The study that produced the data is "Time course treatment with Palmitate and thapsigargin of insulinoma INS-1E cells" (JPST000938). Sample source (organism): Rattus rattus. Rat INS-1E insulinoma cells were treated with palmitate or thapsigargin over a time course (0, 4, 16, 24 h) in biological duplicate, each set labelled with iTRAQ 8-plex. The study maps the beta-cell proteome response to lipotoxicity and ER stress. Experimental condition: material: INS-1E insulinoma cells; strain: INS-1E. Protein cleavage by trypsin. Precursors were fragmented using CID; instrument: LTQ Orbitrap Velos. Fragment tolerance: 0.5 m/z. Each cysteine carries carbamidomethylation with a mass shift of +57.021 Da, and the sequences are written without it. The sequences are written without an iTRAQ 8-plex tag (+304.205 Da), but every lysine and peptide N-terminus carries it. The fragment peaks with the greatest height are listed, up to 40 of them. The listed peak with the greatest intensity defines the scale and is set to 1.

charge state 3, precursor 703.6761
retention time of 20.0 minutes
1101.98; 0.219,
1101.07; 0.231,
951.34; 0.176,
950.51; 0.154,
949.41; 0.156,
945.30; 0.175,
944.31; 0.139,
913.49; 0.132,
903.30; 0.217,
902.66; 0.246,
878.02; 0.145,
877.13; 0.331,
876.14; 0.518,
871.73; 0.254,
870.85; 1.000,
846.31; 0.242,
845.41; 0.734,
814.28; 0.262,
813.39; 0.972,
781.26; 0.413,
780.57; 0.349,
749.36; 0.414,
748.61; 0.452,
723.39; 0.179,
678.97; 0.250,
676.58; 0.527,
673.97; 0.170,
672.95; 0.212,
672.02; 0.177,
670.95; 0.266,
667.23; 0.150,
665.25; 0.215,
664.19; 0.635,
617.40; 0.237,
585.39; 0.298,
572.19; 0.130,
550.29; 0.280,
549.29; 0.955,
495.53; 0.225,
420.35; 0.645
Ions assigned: 549.29 y5, 664.19 y6 +D, 876.14 y8 +PD, 678.97 y12++, 845.41 y15++ +GM(+15.99)E, 420.35 b1 +D, 617.40 b8++, 723.39 b10++ +PD, 781.26 b11++ +D, 550.29 y5 M+1, 665.25 y6 M+1, 877.13 y8 M+1
Putative IDs: {"DGM(+15.99)ERVPQPDDSTSVR": 0.90}
Mods: oxidation on M3
Chemical formula: C78[13C]7H141N26[15N]O33S
Calculated mass: 2108.0111 Da
Mass error: -2.2 ppm
Explained intensity: 40%
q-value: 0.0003
Residues the ladder does not order: G2-E4, R5-Q8, P9-D10, S12-R16